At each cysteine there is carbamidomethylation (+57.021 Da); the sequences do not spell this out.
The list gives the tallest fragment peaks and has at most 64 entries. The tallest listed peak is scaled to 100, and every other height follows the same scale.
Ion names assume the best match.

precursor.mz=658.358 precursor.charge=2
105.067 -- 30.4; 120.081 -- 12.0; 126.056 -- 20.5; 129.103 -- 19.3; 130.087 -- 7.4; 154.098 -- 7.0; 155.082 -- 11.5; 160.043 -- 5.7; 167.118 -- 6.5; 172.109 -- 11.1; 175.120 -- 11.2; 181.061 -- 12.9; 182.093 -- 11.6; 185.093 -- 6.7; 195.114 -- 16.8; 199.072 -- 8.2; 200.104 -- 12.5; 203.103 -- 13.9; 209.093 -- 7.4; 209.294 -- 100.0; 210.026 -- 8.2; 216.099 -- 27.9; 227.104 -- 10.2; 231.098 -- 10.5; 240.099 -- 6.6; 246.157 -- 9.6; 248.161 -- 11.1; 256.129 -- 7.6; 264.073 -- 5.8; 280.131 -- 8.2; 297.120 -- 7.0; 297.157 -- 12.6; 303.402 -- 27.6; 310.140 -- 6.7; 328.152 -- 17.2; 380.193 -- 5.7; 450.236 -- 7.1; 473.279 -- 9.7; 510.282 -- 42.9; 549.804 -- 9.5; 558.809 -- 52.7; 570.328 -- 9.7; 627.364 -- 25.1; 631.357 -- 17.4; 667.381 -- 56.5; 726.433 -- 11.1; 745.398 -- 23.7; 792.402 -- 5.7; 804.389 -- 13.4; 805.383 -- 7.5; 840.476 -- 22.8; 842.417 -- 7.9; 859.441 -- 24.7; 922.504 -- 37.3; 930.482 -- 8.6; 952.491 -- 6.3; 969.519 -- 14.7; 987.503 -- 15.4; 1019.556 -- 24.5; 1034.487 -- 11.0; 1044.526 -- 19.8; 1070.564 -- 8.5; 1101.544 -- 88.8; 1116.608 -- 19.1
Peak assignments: 248.161 (y2 +TK), 473.279 (y4 +PQ), 570.328 (y5 +P), 667.381 (y6 +P), 922.504 (y9 +PGT), 1019.556 (y10 +P), 510.282 (y10++), 1116.608 (y11 +P), 558.809 (y11++), 200.104 (b2 +QA), 297.157 (b3 +P), 129.103 (y1-H2O), 130.087 (y1-NH3), 549.804 (y11-H2O++), 182.093 (b2-H2O), 280.131 (b3-NH3), 172.109 (a2), 256.129 (int. PGT), 450.236 (int. PPPGT)
Rank 1: QAPPPGTPPPQTK (99%)
Mods: none
Elemental formula: C59H94N16O18
Calculated monoisotopic mass: 1314.6932 Da
Matched intensity: 33%
Cleavages seen: 7 of 12
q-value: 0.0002
From protein: NADH dehydrogenase [ubiquinone] flavoprotein 1, mitochondrial (ND-51, Q9VMI3)
Location: 32-44
Taxon: Drosophila melanogaster
Observed mass: 1314.701 Da
Cleavage: one end was not made by the enzyme

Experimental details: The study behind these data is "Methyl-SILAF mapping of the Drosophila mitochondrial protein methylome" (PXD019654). Species sampled: Drosophila melanogaster. Proteins were proteolysed with trypsin. Fragmentation was carried out by HCD.